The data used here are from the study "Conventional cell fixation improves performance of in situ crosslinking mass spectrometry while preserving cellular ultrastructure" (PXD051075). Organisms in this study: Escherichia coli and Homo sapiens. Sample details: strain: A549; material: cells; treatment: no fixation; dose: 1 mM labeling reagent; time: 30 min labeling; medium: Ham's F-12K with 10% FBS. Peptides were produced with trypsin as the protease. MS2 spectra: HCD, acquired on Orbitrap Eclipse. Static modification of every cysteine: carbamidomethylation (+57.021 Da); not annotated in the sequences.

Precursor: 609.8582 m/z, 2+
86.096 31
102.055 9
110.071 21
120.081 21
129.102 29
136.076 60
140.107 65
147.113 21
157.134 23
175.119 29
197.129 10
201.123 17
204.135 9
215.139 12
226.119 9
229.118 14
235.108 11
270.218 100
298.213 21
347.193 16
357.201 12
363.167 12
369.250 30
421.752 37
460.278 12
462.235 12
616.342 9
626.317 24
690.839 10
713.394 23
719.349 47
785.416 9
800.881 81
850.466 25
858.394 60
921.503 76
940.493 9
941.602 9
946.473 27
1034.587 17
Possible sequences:
1. K[Propionyl]LAYQVLAEK 90%
Mods: propionylation on K1
Molecular formula: C57H95N13O16
Calculated mass: 1217.7020 Da
Precursor error: -0.1 ppm
Share of listed intensity explained: 47%
Species: Homo sapiens
Precursor neutral mass: 1217.702 Da
Residues the ladder does not order: Y4-V6, A8-E9
Peak assignments: 147.113 [y1+], 347.193 [y3+], 460.278 [y4+], 850.466 [y7+], 921.503 [y8+], 1034.587 [y9+], 298.213 [b2+], 369.250 [b3+], 129.102 [y1-H2O+], 157.134 [a1+], 270.218 [a2+], 235.108 [internal-AY], 363.167 [internal-AYQ], 462.235 [internal-AYQV], 86.096 [imm(L/I)], 102.055 [imm(E)], 136.076 [imm(Y)]